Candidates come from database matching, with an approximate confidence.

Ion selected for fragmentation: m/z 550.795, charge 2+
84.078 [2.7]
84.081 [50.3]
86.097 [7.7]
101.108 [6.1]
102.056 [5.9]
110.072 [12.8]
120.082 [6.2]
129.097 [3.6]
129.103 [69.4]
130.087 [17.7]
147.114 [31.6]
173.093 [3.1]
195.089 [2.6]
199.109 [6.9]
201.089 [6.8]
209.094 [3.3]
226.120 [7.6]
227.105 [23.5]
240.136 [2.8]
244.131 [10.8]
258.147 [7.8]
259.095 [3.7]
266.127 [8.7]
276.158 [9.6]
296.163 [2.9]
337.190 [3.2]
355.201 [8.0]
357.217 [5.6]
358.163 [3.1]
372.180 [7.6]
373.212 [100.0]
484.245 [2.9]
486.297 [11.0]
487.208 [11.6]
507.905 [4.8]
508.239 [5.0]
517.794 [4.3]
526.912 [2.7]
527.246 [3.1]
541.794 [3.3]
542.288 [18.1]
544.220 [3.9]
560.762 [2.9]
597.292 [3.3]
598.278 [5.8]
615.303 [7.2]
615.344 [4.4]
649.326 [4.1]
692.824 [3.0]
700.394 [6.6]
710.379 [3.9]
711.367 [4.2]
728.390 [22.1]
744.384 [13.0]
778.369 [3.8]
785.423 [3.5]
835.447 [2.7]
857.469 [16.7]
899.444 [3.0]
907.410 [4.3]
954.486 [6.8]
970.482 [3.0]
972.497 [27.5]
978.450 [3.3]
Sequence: KDIEEIPEK
Conf.: secure
PTMs: none; Formula: C48H81N11O18; Matched intensity: 81%; Bonds covered: 8 of 8; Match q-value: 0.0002; From protein: Lon protease (lon, A0A2M8TTH5); Protein's organism: Prevotella intermedia; Residues the ladder does not order: none
Fragment matches: 84.081 imm(K-NH3); 86.097 imm(L/I); 101.108 a1; 102.056 imm(E); 129.103 y1-H2O; 130.087 y1-NH3; 147.114 y1; 226.120 b2-H2O; 227.105 b2-NH3; 244.131 b2; 258.147 y2-H2O; 259.095 internal EE; 276.158 y2; 355.201 y3-H2O; 357.217 b3; 358.163 internal DIE; 372.180 internal IEE; 373.212 y3; 486.297 y4; 487.208 internal DIEE; 541.794 p-H2O²⁺; 542.288 p-NH3²⁺; 597.292 b5-H2O; 598.278 b5-NH3; 615.303 b5; 615.344 y5; 700.394 a6; 710.379 b6-H2O; 711.367 b6-NH3; 728.390 b6; 744.384 y6; 857.469 y7; 954.486 b8; 972.497 y8

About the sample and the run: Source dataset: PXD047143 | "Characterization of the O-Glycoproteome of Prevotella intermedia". The specimen is from Prevotella intermedia ATCC 25611 = DSM 20706. Sample conditions: strain: ATCC 25611. The protein sample was treated with trypsin for digestion. MS/MS on Orbitrap Fusion Lumos, fragmentation by HCD.